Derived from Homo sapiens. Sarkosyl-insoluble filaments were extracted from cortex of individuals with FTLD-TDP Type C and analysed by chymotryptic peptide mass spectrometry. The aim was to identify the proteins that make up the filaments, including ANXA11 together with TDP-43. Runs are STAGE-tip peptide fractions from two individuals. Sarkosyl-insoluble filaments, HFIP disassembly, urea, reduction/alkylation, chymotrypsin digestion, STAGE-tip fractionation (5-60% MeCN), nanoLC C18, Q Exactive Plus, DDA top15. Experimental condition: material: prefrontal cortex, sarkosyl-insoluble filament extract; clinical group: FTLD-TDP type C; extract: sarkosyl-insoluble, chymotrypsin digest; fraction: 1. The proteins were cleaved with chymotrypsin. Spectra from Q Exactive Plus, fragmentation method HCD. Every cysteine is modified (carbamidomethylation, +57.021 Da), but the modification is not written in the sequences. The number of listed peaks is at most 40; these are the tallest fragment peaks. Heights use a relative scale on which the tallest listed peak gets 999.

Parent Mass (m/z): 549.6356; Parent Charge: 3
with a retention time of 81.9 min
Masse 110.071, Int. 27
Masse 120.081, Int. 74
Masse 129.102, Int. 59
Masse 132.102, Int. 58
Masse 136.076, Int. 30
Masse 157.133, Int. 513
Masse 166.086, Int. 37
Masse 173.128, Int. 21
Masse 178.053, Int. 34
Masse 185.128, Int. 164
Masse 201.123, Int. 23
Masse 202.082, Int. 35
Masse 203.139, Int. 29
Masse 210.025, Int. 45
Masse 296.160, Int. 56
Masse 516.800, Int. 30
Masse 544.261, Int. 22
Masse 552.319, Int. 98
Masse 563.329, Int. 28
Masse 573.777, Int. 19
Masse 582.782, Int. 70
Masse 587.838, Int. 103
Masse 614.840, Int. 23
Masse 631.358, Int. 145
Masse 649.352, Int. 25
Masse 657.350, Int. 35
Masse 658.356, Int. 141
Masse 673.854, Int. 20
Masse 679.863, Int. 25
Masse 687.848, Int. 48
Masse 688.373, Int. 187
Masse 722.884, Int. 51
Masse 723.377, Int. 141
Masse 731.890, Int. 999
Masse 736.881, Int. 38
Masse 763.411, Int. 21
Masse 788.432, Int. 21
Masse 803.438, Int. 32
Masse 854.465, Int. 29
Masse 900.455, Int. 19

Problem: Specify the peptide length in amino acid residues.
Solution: The peptide is 15 residues long.

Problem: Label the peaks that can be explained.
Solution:
731.890	y13^2
157.133	a2
688.373	y12^2
185.128	b2
631.358	y11^2
723.377	y13-NH3^2
587.838	y10^2
552.319	y9^2
120.081	imm. F
722.884	y13-H2O^2
166.086	y1
202.082	int. SN
516.800	y8^2
563.329	y4
679.863	y12-NH3^2
201.123	int. LS
763.411	y6
788.432	y14^2
173.128	int. LS-CO

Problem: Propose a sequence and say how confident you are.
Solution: ALSNSAAIRAEIQRF
Estimated confidence: confident, 99%
Close rivals: nothing close

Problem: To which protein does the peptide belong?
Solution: Arf-GAP with GTPase, ANK repeat and PH domain-containing protein 3 (AGAP3, Q96P47), residues 26 to 40.